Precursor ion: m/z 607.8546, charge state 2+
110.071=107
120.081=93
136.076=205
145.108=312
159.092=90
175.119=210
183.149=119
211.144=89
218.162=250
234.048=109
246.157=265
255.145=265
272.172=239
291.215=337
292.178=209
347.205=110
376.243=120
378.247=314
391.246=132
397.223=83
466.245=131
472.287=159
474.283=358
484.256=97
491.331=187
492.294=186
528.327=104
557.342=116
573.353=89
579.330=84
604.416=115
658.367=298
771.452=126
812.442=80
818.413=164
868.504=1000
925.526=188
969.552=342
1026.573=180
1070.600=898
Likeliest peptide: [iTRAQ4plex]-TTPIWSIPR
How sure: confident
PTMs: an iTRAQ 4-plex tag on the N-terminus
Molecular formula: C54[13C]3H91N14[15N]O14
Explained intensity: 52%
Backbone bonds with an ion: 7 of 8
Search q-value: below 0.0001
Source protein: Sperm microtubule associated protein 2 (Spmap2, Q9JMB1)
Order not fixed by the main ion series: S6-I7
Assigned peaks: 175.119 (y1), 272.172 (y2), 472.287 (y4), 658.367 (y5), 771.452 (y6), 868.504 (y7), 969.552 (y8), 246.157 (b1), 347.205 (b2), 557.342 (b4), 255.145 (y2-NH3), 812.442 (b6-H2O), 925.526 (b7-H2O), 218.162 (a1), 183.149 (int PI-CO), 211.144 (int PI), 397.223 (int PIW), 484.256 (int PIWS), 159.092 (immonium W), 145.108 (tag ion)

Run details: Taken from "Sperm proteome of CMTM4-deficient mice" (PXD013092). The origin of the sample is Mus musculus. The sample: material: sperm; itraq mix: Cmtm4 knockout and wild type. Proteins were digested with trypsin. The spectra were recorded on Q Exactive.